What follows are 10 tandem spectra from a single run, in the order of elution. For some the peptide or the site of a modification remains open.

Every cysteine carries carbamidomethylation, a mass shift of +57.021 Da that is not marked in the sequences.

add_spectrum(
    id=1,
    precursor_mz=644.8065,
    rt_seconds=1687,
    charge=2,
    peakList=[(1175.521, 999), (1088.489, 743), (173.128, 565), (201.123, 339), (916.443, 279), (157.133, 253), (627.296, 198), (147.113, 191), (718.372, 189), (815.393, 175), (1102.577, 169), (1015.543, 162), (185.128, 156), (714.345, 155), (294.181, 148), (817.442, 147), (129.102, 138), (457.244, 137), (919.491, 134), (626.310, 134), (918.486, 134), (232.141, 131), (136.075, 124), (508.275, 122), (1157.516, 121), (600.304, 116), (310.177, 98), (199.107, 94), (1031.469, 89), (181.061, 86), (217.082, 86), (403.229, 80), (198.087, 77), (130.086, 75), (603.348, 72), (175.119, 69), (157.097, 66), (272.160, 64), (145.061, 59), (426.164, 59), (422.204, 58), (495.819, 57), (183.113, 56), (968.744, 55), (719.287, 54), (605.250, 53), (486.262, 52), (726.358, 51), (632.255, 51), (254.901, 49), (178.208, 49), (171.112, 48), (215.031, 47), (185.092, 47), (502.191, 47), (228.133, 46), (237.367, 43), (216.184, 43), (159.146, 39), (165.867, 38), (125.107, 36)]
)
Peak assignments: 147.113 [y1], 294.181 [y2], 457.244 [y3], 600.304 [y4], 714.345 [y5], 815.393 [y6], 916.443 [y7], 1031.469 [y8], 1088.489 [y9], 1175.521 [y10], 201.123 [b2], 129.102 [y1-H2O], 130.086 [y1-NH3], 1157.516 [y10-H2O], 183.113 [b2-H2O], 173.128 [a2], 145.061 [int. SG], 217.082 [int. DT], 136.075 [immonium Y]
Suggested sequence: ISGDTTNE[Methyl]YFK [0.90]
PTMs: methylation on E8
Calculated mass: 1287.5983 Da
Share of listed intensity explained: 56%
Protein match: Regulator of chromosome condensation, RCC1 (Fjoh_1189, A5FKP6)
Residues: 777-787
Protein's organism: Flavobacterium johnsoniae
Neutral mass: 1287.598 Da

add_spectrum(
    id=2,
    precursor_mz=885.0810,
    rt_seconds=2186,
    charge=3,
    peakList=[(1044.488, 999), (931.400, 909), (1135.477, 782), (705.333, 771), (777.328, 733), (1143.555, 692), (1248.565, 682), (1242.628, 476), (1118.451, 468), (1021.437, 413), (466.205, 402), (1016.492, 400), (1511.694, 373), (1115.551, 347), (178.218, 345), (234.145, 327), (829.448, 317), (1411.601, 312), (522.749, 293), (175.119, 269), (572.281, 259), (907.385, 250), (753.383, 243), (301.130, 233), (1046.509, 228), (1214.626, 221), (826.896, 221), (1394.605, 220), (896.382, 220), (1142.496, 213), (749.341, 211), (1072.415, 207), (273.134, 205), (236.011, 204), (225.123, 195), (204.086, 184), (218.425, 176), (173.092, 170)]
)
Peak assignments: 175.119 [y1], 705.333 [y5], 907.385 [y7], 1021.437 [y8], 1135.477 [y9], 1248.565 [y10], 777.328 [b7], 931.400 [b9], 466.205 [b9^2], 1044.488 [b10], 522.749 [b10^2], 1143.555 [b11], 572.281 [b11^2], 1242.628 [b12], 1118.451 [y9-NH3], 1394.605 [y11-NH3], 1016.492 [a10], 1214.626 [a12]
Suggested sequence: RN[Deamidated]GYNGNPGLVVYINNSDSWQER [0.45] or RNGYN[Deamidated]GNPGLVVYINNSDSWQER [0.35] or RNGYNGN[Deamidated]PGLVVYINNSDSWQER [0.10]
Protein match: Candidate alpha amylase Glycoside hydrolase family 13 (Fjoh_1948, A5FII4)
Residues: 411-433
Protein's organism: Flavobacterium johnsoniae
Neutral mass: 2652.221 Da

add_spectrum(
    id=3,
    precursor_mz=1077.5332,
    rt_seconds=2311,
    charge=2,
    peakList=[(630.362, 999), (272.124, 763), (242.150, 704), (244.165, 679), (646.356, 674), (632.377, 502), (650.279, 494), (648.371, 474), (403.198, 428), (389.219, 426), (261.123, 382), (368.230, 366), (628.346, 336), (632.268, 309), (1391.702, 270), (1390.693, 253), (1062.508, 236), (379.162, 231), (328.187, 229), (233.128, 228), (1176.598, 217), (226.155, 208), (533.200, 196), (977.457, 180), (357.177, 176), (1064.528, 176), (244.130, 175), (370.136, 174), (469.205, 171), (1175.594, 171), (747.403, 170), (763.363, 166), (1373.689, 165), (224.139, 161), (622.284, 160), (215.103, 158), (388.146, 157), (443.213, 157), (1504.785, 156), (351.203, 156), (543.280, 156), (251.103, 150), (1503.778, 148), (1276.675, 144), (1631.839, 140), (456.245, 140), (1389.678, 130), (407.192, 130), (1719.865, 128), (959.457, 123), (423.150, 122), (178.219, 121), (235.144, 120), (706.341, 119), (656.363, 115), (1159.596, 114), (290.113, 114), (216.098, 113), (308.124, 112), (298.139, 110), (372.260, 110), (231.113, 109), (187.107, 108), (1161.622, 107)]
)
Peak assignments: 244.165 [y2], 372.260 [y3], 648.371 [y5], 1064.528 [y9], 1276.675 [y11], 1391.702 [y12], 1504.785 [y13], 1719.865 [y16], 272.124 [b3], 650.279 [b7], 763.363 [b8], 977.457 [b10], 226.155 [y2-H2O], 1159.596 [y10-H2O], 1373.689 [y12-H2O], 632.268 [b7-H2O], 959.457 [b10-H2O], 244.130 [a3], 622.284 [a7], 216.098 [int. SGA], 242.150 [int. GAI], 290.113 [int. YSG-H2O], 308.124 [int. YSG], 328.187 [int. IDV], 357.177 [int. GAID], 379.162 [int. YSGA], 389.219 [int. YKP], 407.192 [int. VYSG], 443.213 [int. DVID]
Suggested sequence: GDVYSGAIDVIDVSDP[Oxidation]YKPK [0.35] or something unlisted [0.65]
Neutral mass: 2153.052 Da

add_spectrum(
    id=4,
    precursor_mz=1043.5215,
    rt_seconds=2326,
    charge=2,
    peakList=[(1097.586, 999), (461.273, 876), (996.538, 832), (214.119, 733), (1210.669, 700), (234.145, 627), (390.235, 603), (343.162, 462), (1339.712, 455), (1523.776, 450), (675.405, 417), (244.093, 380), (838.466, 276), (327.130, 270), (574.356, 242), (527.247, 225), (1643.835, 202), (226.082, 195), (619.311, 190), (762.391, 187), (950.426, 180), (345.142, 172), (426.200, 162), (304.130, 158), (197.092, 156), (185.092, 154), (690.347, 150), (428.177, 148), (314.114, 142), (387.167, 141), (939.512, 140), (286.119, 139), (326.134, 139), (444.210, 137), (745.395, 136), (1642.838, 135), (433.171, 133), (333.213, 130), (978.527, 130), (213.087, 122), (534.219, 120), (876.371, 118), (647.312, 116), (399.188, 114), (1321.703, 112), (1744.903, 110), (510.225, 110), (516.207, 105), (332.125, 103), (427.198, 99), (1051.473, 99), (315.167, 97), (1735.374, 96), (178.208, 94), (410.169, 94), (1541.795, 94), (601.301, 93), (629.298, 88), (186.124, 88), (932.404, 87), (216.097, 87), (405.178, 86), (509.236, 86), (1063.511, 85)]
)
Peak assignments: 234.145 [y2], 333.213 [y3], 390.235 [y4], 461.273 [y5], 574.356 [y6], 675.405 [y7], 838.466 [y8], 939.512 [y9], 996.538 [y10], 1097.586 [y11], 1210.669 [y12], 1339.712 [y13], 1541.795 [y14], 1642.838 [y15], 214.119 [b2], 343.162 [b3], 444.210 [b4], 876.371 [b7], 978.527 [y10-H2O], 1321.703 [y13-H2O], 1523.776 [y14-H2O], 762.391 [y14-H2O^2], 197.092 [b2-NH3], 326.134 [b3-NH3], 426.200 [b4-H2O], 527.247 [b5-H2O], 186.124 [a2], 315.167 [a3], 216.097 [int. NE-CO], 226.082 [int. NE-H2O], 244.093 [int. NE], 286.119 [int. TW[Oxidation]-H2O], 304.130 [int. TW[Oxidation]], 314.114 [int. W[Oxidation]E-H2O], 327.130 [int. NET-H2O], 332.125 [int. W[Oxidation]E], 345.142 [int. NET], 387.167 [int. TTW[Oxidation]-H2O], 405.178 [int. TTW[Oxidation]], 433.171 [int. TW[Oxidation]E], 534.219 [int. ETTW[Oxidation]], 1643.835 [y15 iso1]
Suggested sequence: VNETTW[Oxidation]ELTGTYTIAGVSK [0.90]
PTMs: oxidation on W6
Calculated mass: 2085.0266 Da
Share of listed intensity explained: 82%
Protein match: Lipid/polyisoprenoid-binding YceI-like domain-containing protein (Fjoh_1780, A5FJ04)
Residues: 118-136
Protein's organism: Flavobacterium johnsoniae
Neutral mass: 2085.028 Da

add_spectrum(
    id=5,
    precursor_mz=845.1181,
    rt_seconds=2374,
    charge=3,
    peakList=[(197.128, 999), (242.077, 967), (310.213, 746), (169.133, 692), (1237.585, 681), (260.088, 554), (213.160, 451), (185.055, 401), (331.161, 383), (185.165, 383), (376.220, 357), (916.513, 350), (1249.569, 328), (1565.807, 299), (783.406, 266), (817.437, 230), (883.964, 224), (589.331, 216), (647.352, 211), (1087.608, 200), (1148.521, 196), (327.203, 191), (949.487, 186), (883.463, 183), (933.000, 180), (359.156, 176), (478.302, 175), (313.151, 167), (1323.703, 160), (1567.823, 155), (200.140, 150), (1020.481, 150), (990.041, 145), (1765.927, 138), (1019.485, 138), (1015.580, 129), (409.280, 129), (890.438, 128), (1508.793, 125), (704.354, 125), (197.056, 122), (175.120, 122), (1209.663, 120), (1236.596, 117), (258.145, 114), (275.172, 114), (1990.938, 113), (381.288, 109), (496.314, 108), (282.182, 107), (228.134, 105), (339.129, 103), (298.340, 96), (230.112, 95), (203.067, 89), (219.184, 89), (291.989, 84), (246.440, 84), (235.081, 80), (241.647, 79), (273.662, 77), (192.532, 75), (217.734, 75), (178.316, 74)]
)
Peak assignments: 275.172 [y2], 376.220 [y3], 589.331 [y5], 704.354 [y6], 817.437 [y7], 916.513 [y8], 1015.580 [y9], 1508.793 [y14], 1565.807 [y15], 783.406 [y15^2], 1765.927 [y17], 883.463 [y17^2], 933.000 [y18^2], 1087.608 [y21^2], 203.067 [b2], 260.088 [b3], 359.156 [b4], 1209.663 [b13], 1323.703 [b14], 258.145 [y2-NH3], 185.055 [b2-H2O], 242.077 [b3-H2O], 331.161 [a4], 228.134 [int. IGG], 310.213 [int. PVI], 409.280 [int. VPVI], 496.314 [int. PVIVS], 883.964 [y17^2 iso1]
Suggested sequence: DSGVPVIVSIGGQNGHVVLDNVTQK via the M+1 peak [0.99]
PTMs: none
Calculated mass: 2531.3344 Da
Share of listed intensity explained: 50%
Protein match: Chitinase ChiA (chiA, A5FB63)
Residues: 1216-1240
Protein's organism: Flavobacterium johnsoniae
Neutral mass: 2532.332 Da (M+1 peak)

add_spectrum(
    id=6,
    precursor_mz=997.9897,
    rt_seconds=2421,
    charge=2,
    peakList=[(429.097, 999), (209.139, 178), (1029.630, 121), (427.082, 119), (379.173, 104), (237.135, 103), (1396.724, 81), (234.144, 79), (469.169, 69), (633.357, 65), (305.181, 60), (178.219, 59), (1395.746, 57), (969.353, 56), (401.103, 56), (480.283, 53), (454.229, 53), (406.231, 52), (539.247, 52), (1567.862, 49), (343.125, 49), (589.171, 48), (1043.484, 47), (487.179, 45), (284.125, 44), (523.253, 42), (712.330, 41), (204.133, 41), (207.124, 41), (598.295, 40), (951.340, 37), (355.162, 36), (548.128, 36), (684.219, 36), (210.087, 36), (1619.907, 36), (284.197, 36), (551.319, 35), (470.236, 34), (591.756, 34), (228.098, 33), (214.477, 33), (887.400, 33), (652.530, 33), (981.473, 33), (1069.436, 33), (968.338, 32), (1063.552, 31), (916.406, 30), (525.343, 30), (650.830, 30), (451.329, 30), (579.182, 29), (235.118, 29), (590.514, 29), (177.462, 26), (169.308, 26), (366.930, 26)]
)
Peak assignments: 204.133 [y2], 470.236 [y4], 598.295 [y5], 228.098 [b2], 343.125 [b3], 487.179 [b5], 1063.552 [y9-NH3], 210.087 [b2-H2O], 469.169 [b5-H2O]
Suggested sequence: [Acetyl]-NADGSISEVQQLIQHEGK [0.40] or something unlisted [0.60]
Neutral mass: 1993.965 Da

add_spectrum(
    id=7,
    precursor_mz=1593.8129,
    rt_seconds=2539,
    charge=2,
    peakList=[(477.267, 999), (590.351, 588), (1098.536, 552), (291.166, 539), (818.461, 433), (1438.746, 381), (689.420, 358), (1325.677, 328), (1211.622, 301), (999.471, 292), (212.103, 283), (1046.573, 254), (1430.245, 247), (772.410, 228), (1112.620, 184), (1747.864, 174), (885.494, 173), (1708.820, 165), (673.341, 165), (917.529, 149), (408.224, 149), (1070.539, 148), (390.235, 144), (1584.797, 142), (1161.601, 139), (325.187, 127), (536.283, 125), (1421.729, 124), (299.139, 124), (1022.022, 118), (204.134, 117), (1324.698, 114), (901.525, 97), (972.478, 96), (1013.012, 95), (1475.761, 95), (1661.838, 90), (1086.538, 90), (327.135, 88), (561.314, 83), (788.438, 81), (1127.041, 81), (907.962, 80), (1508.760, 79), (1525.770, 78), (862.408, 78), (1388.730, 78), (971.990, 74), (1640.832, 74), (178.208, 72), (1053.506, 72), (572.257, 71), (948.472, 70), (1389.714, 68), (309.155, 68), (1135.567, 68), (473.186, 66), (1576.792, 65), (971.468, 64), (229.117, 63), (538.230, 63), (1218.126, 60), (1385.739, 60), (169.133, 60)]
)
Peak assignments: 204.134 [y2], 291.166 [y3], 390.235 [y4], 477.267 [y5], 590.351 [y6], 689.420 [y7], 818.461 [y8], 917.529 [y9], 1046.573 [y10], 1161.601 [y11], 1388.730 [y13], 1475.761 [y14], 1747.864 [y17], 1324.698 [y25^2], 1430.245 [y27^2], 327.135 [b2], 538.230 [b4], 862.408 [b7], 999.471 [b8], 1098.536 [b9], 1211.622 [b10], 1438.746 [b12], 1525.770 [b13], 1013.012 [b18^2], 1218.126 [y23-NH3^2], 1421.729 [b12-NH3], 1508.760 [b13-NH3], 299.139 [a2], 971.468 [a8], 1070.539 [a9], 1584.797 [precursor-NH3^2], 212.103 [int. PN], 229.117 [int. ID], 309.155 [int. PNP], 325.187 [int. PVQ], 408.224 [int. PNPV], 473.186 [int. DEVE], 536.283 [int. PNPVQ], 561.314 [int. PVQHV], 673.341 [int. PNPVQH], 972.478 [a8 iso1]
Suggested sequence: YYPNPVQHVLNISNASNIDEVEVISVSGK via the M+1 peak [0.99]
PTMs: none
Calculated mass: 3184.6041 Da
Share of listed intensity explained: 77%
Protein match: Secretion system C-terminal sorting domain-containing protein (Fjoh_1269, A5FKG0)
Residues: 804-832
Protein's organism: Flavobacterium johnsoniae
Neutral mass: 3185.611 Da (M+1 peak)

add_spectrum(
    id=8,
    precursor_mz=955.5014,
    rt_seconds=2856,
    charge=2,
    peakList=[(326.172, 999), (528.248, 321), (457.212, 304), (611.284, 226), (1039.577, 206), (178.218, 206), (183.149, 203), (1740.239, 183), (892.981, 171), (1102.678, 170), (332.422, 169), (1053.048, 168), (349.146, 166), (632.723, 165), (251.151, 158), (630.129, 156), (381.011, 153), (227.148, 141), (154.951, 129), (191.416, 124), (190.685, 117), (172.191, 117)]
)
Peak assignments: 1039.577 [y9], 326.172 [b3], 457.212 [b4], 528.248 [b5], 611.284 [b6-H2O], 183.149 [a2], 251.151 [int. LH]
Suggested sequence: [Delta:H(2)C(2)]-LADMATEIEASELLLHK [0.40] or something unlisted [0.60]
Neutral mass: 1908.988 Da

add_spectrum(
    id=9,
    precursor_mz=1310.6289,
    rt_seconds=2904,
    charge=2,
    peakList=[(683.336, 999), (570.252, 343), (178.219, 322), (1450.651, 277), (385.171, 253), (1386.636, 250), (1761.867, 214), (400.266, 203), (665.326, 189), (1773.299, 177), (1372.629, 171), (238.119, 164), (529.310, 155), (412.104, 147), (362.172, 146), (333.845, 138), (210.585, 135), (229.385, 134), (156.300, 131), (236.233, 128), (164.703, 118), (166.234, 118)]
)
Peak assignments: 400.266 [y3], 529.310 [y4], 1450.651 [y13], 385.171 [b3], 570.252 [b5], 683.336 [b6], 238.119 [b2-H2O], 665.326 [b6-H2O], 362.172 [int. LM[Oxidation]T]
Suggested sequence: [Acetyl]-VNEANLIFNIDSDLM[Oxidation]TGADEPKR [0.40] or something unlisted [0.60]
Neutral mass: 2619.243 Da

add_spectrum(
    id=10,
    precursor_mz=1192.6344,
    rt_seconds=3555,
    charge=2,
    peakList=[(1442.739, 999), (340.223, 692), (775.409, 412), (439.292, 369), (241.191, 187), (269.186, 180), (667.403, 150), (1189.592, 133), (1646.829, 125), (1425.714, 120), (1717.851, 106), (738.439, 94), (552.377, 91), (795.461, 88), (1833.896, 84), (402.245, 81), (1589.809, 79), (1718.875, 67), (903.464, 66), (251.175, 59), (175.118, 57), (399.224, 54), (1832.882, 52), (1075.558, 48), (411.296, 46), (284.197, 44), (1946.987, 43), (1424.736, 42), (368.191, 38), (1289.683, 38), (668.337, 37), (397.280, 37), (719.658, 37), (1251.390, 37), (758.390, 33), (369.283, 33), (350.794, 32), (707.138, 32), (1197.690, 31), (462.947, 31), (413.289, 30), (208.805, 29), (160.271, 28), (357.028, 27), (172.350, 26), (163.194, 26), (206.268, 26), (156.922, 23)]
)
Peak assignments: 175.118 [y1], 402.245 [y3], 775.409 [y6], 903.464 [y7], 1075.558 [y9], 1189.592 [y10], 1442.739 [y13], 1589.809 [y14], 1646.829 [y15], 1717.851 [y16], 1832.882 [y17], 269.186 [b2], 340.223 [b3], 439.292 [b4], 552.377 [b5], 667.403 [b6], 738.439 [b7], 795.461 [b8], 758.390 [y6-NH3], 1424.736 [y13-H2O], 1425.714 [y13-NH3], 251.175 [b2-H2O], 241.191 [a2], 411.296 [a4], 284.197 [int. IAV], 368.191 [int. PGVN], 397.280 [int. IAVL], 399.224 [int. AVLD], 1833.896 [y17 iso1]
Suggested sequence: [Acetyl]-IIAVLDAGFPGVNTAQPFENLR [0.90]
PTMs: acetylation on the N-terminus
Calculated mass: 2383.2536 Da
Share of listed intensity explained: 88%
Protein match: Peptidase S8 and S53, subtilisin, kexin, sedolisin (Fjoh_2389, A5FHB0)
Residues: 172-193
Protein's organism: Flavobacterium johnsoniae
Neutral mass: 2383.254 Da

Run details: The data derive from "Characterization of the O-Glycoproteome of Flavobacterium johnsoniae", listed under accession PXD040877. Biological source: Flavobacterium johnsoniae UW101. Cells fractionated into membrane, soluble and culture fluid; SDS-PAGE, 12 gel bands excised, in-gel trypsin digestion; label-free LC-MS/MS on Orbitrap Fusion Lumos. Experimental condition: strain: UW101; extract: SDS-PAGE gel bands, trypsin digest. Protease for the digest: trypsin. Instrument: Orbitrap Fusion Lumos.